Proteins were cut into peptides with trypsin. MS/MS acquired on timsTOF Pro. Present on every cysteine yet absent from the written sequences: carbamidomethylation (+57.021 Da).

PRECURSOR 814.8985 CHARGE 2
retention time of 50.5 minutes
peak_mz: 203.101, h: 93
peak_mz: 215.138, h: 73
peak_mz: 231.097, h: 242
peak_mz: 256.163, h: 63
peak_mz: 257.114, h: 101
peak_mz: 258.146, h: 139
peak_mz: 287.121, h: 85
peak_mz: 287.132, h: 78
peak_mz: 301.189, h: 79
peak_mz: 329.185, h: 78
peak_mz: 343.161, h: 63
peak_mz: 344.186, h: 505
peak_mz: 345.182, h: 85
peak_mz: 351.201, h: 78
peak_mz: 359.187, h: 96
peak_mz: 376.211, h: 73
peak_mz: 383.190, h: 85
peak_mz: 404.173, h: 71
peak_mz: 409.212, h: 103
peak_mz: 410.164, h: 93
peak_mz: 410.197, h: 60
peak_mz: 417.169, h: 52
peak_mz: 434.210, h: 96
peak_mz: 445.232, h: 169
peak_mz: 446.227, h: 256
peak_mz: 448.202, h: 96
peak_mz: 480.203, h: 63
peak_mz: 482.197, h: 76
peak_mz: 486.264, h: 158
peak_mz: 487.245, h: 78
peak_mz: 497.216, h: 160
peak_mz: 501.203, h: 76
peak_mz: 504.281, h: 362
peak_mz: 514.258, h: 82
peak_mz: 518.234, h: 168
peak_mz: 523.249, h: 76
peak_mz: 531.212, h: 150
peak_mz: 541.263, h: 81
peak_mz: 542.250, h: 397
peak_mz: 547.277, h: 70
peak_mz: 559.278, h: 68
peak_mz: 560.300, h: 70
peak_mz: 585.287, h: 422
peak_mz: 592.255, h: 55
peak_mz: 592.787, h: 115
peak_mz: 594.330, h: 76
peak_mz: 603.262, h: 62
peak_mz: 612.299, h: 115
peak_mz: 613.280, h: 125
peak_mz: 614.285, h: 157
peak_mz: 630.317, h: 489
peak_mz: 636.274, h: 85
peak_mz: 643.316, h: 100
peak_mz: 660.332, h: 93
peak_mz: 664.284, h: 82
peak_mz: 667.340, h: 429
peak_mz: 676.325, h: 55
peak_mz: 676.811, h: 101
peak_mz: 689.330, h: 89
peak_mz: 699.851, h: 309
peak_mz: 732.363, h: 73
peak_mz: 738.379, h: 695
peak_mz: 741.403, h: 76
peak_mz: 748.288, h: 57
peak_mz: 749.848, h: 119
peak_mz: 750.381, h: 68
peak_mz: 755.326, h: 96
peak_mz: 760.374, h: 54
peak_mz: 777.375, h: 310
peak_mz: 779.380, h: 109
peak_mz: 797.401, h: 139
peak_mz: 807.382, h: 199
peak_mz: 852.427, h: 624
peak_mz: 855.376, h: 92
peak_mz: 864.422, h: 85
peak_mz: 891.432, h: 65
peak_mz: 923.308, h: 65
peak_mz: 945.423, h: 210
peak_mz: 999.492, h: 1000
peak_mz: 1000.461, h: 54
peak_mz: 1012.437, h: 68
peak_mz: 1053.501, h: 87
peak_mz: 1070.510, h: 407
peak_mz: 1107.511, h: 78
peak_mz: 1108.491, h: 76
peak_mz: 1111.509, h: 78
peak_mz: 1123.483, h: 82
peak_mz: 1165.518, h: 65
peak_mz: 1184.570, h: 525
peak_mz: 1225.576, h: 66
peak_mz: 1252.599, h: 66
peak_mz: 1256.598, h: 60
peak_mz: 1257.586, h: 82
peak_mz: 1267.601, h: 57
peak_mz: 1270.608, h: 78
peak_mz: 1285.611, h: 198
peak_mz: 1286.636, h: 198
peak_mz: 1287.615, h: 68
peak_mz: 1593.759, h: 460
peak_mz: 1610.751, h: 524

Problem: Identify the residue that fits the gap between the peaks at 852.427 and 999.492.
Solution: The spacing comes out at 147.065. That corresponds to phenylalanine (F), residue mass 147.068.

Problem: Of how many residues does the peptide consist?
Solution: Length: 14 residues.

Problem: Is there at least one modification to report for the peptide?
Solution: Negative.

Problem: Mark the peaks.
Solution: {"a2": 203.101, "int IT": 215.138, "b2": 231.097, "y2-NH3": 258.146, "int ITN": 329.185, "b3": 344.186, "y3-NH3": 359.187, "b4": 445.232, "y4-H2O": 486.264, "y4-NH3": 487.245, "y4": 504.281, "b5-H2O": 541.263, "b5-NH3": 542.250, "b5": 559.278, "y10²⁺": 592.787, "b6-H2O": 612.299, "b6-NH3": 613.280, "b6": 630.317, "y11²⁺": 643.316, "y5": 667.340, "y12²⁺": 699.851, "y6": 738.379, "b7": 777.375, "y7": 852.427, "b8": 891.432, "b9-NH3": 945.423, "y8": 999.492, "y9-NH3": 1053.501, "y9": 1070.510, "b10-H2O": 1107.511, "b10-NH3": 1108.491, "y10": 1184.570, "y11-H2O": 1267.601, "y11": 1285.611}

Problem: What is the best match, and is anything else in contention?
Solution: TEITNAFNAYQTQK (firm)

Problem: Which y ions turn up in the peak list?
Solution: y4, y5, y6, y7, y8, y9, y10, y11 and y12.